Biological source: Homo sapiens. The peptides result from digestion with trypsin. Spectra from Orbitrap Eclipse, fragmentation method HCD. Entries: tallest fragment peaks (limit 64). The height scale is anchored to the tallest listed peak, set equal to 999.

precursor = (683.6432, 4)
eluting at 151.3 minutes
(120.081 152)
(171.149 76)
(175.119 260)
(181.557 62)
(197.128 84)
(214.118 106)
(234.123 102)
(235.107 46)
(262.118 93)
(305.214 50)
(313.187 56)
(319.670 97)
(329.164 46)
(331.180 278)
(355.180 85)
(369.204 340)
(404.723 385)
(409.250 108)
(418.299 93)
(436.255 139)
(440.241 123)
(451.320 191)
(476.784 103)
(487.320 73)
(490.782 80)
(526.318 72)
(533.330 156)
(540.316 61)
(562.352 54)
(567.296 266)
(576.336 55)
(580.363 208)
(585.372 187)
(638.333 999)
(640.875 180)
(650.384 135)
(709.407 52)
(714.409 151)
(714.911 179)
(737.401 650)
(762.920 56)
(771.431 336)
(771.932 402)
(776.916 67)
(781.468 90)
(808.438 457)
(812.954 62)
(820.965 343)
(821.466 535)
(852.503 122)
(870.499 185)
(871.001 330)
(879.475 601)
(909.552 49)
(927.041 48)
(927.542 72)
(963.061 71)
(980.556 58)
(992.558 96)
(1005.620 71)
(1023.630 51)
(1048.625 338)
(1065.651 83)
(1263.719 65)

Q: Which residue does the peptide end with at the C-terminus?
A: Residue: arginine (R).

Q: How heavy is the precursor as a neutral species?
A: 2730.544 Da = 4 × (m/z − 1.00728).

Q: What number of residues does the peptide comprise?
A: 23 amino acid residues.

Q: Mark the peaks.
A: 638.333 = b3+ | 737.401 = b4+ | 879.475 = b6+ | 821.466 = y15++ 13C | 808.438 = b5+ | 771.932 = y14++ 13C | 820.965 = y15++ | 1048.625 = y10-NH3+ | 771.431 = y14++ | 871.001 = y16++ 13C | 567.296 = b2+ | 175.119 = y1+ | 585.372 = y5+ | 870.499 = y16++ | 640.875 = y12++ | 714.911 = y13++ 13C | 533.330 = y10++ | 120.081 = immonium F | 714.409 = y13++ | 436.255 = b1+ | 852.503 = y8-NH3+ | 214.118 = VN internal | 234.123 = NF-CO internal | 992.558 = b7+ | 262.118 = NF internal | 781.468 = y7-NH3+ | 197.128 = PV internal | 1065.651 = y10+ | 927.542 = y17++ 13C | 1263.719 = y12-NH3+ | 762.920 = y14-NH3++ | 313.187 = VVN internal | 709.407 = a4+ | 305.214 = cleaved tag | 927.041 = y17++ | 235.107 = FS internal

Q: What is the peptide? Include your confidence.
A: (+304.21)-MMAVAALVVNFSQPVAGRPSLLR
Confidence: firm, 99%

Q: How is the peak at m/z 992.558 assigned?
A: That's b7+ at m/z 992.558, in other words the first 7 residues (MMAVAAL), charge 1+.

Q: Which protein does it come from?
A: Neurolysin, mitochondrial (NLN, Q9BYT8), residues 466 to 488.

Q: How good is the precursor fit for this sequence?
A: m/z (calc) = 683.6413; error = +2.8 ppm.